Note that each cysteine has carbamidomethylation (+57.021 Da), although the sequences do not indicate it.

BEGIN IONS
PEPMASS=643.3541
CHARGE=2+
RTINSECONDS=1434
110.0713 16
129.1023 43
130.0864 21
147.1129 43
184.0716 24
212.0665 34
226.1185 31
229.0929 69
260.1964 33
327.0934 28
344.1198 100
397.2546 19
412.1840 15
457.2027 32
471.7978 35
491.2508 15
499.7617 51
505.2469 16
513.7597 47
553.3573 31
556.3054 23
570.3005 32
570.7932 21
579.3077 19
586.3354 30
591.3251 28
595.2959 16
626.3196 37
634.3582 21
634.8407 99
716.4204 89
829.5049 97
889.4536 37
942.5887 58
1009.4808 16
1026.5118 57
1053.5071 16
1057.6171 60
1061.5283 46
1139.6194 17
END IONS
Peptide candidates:
1. NNDLLYRHLK - confident, 99%
Chemical formula: C57H92N18O16 | Share of listed intensity explained: 75%
Peak labels: 110.0713 -> imm. H | 129.1023 -> y1-H2O | 130.0864 -> y1-NH3 | 147.1129 -> y1 | 212.0665 -> b2-NH3 | 229.0929 -> b2 | 260.1964 -> y2 | 327.0934 -> b3-NH3 | 344.1198 -> b3 | 397.2546 -> y3 | 457.2027 -> b4 | 471.7978 -> y7++ | 505.2469 -> b8-NH3++ | 513.7597 -> b8++ | 553.3573 -> y4 | 570.3005 -> b9++ | 586.3354 -> y9++ | 634.8407 -> p-NH3++ | 716.4204 -> y5 | 829.5049 -> y6 | 889.4536 -> b7 | 942.5887 -> y7 | 1009.4808 -> b8-NH3 | 1026.5118 -> b8 | 1057.6171 -> y8

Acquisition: The spectra were recorded with HCD fragmentation. Sample: chemically synthesised peptides.